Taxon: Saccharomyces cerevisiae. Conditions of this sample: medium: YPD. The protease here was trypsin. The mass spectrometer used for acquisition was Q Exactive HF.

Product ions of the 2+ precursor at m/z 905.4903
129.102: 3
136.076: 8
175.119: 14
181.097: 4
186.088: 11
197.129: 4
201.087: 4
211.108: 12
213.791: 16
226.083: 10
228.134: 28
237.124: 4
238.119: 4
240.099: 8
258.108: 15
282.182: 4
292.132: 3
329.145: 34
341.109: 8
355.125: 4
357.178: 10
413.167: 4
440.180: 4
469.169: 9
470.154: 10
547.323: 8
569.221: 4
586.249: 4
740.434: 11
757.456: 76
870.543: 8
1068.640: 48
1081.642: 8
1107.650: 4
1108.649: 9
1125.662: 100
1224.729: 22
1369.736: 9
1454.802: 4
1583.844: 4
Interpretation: VQENDVGPTIPISATIR
Confidence in the match: 99%
Molecular formula: C78H132N22O27
Calculated mass: 1808.9632 Da
Bond coverage: 9 of 16
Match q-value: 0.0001
Protein: Serine/threonine-protein kinase RCK2 (RCK2, P38623)
Protein positions: 593-609
Neutral mass: 1808.966 Da
Annotation: 175.119 = y(1)+, 211.108 = b(2)-NH3+, 228.134 = b(2)+, 240.099 = int(QE-H2O), 258.108 = int(QE), 329.145 = int(NDV), 357.178 = b(3)+, 547.323 = y(5)+, 569.221 = b(5)-NH3+, 586.249 = b(5)+, 740.434 = y(7)-NH3+, 757.456 = y(7)+, 870.543 = y(8)+, 1068.640 = y(10)+, 1107.650 = y(11)-H2O+, 1125.662 = y(11)+, 1224.729 = y(12)+